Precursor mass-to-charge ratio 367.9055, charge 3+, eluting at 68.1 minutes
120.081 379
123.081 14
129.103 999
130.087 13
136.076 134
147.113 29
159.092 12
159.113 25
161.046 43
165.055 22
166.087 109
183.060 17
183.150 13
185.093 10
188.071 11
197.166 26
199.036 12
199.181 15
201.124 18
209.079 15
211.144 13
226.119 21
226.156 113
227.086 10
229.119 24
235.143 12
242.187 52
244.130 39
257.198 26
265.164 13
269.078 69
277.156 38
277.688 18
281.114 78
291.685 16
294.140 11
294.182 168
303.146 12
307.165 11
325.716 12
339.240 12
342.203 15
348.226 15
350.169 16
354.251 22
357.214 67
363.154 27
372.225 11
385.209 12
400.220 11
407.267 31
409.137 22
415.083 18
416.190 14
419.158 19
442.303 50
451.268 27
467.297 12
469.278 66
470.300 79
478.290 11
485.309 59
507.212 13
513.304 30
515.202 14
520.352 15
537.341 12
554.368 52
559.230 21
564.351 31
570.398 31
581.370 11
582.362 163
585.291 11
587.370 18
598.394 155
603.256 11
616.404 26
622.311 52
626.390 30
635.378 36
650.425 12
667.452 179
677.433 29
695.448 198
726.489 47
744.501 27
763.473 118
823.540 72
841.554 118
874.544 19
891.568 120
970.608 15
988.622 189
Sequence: LPKKDIIKF
Assignment confidence: near certain
Precursor error: -1.0 ppm; Share of listed intensity explained: 44%; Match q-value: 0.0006; Protein: Peptidyl-prolyl cis-trans isomerase FKBP3 (FKBP3, Q00688); Protein positions: 20-28; Organism: Homo sapiens; Neutral mass: 1100.695 Da
Marked peaks: 166.087: y1, 294.182: y2, 407.267: y3, 520.352: y4, 635.378: y5, 763.473: y6, 891.568: y7, 988.622: y8, 211.144: b2, 339.240: b3, 582.362: b5, 291.685: b5++, 695.448: b6, 348.226: b6++, 277.156: y2-NH3, 874.544: y7-NH3, 970.608: y8-H2O, 564.351: b5-H2O, 677.433: b6-H2O, 183.150: a2, 554.368: a5, 667.452: a6, 342.203: int. DII, 354.251: int. PKK, 357.214: int. KDI, 372.225: int. KKD, 469.278: int. PKKD, 470.300: int. KDII, 485.309: int. KKDI, 120.081: immonium F

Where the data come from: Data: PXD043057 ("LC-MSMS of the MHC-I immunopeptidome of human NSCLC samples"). Source organism: Homo sapiens. Experimental condition: material: lung tumor tissue; clinical group: non-small cell lung carcinoma; extract: MHC class I immunoprecipitation (W6/32), eluted peptides. No digest: the peptides were measured without adding a protease. MS used: orbitrap.